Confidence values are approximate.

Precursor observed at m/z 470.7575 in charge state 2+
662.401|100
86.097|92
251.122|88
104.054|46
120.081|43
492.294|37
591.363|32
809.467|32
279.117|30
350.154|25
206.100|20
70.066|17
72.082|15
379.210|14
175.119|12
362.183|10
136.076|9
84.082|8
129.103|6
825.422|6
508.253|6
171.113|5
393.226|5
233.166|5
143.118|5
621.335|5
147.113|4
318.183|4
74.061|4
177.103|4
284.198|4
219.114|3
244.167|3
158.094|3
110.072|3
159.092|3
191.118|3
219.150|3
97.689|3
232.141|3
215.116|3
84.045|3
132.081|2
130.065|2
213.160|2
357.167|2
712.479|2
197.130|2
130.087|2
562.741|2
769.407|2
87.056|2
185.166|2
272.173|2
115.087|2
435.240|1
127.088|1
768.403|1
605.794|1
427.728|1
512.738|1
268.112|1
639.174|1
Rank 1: MFAVIFGR
Probability: 99%
Modified residues: none; Chemical formula: C45H69N11O9S; Mass error: +0.4 ppm; Order not fixed by the main ion series: none
Peak labels: imm(V) = 72.082, imm(L/I) = 86.097, imm(M) = 104.054, imm(F) = 120.081, internal AV-CO = 143.118, y1-NH3 = 158.094, internal AV = 171.113, y1 = 175.119, internal VI-CO = 185.166, internal FA-CO = 191.118, internal VI = 213.160, y2-NH3 = 215.116, internal FA = 219.114, y2 = 232.141, a2 = 251.122, b2 = 279.117, internal AVI = 284.198, internal FAV = 318.183, b3 = 350.154, y3-NH3 = 362.183, y3 = 379.210, y4 = 492.294, y5 = 591.363, y6 = 662.401, y7 = 809.467

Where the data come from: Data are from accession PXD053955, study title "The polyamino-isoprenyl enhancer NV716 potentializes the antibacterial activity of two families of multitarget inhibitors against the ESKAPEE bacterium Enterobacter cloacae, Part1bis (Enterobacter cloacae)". Source species: Enterobacter cloacae. Conditions of this sample: strain: ATCC 23355; material: cell lysate; extract: streptavidin enrichment of click-labelled proteins. The peptides result from digestion with trypsin. For these measurements the instrument was Q Exactive Plus. Processing: isotope clusters collapsed and converted to charge 1; other peaks left as measured.